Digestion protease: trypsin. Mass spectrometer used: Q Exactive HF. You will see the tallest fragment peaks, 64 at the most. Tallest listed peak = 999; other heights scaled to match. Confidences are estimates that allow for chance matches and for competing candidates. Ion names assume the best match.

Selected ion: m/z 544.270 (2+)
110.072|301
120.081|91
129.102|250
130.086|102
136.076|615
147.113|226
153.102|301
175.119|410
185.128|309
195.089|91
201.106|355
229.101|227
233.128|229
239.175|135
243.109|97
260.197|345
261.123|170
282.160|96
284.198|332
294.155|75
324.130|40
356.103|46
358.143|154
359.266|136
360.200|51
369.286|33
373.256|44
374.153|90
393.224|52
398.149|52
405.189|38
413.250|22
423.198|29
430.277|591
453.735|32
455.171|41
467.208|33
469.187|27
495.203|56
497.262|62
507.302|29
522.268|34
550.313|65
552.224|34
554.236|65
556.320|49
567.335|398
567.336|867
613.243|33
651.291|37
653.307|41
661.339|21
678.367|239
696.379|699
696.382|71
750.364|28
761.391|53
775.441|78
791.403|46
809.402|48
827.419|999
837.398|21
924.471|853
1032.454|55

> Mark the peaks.
110.07 immonium H
136.08 immonium Y
175.12 y1
195.09 internal-HG
201.11 internal-PM-CO
229.10 internal-PM
233.13 a2
243.11 b2-H2O
261.12 b2
294.16 internal-HGV
324.13 internal-EHG
358.14 b6++
373.26 y3
374.15 b3-H2O
393.22 internal-HGVV
398.15 internal-MEH
413.25 y4-NH3
423.20 internal-EHGV
430.28 y4
453.74 y8-H2O++
455.17 internal-MEHG
495.20 internal-PMEH
550.31 y5-NH3
552.22 internal-PMEHG
567.34 y5
651.29 internal-PMEHGV
678.37 y6-H2O
696.38 y6
809.40 y7-H2O
827.42 y7
924.47 y8

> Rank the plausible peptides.
YPMEHGVVR, probability 0.99

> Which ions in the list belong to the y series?
y1, y3, y4, y5, y6, y7 and y8.

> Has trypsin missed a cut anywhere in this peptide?
No, none.

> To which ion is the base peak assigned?
What appears at m/z 827.419 is y7, namely the last 7 residues (MEHGVVR), charge 1+.

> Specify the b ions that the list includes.
b2 and b6.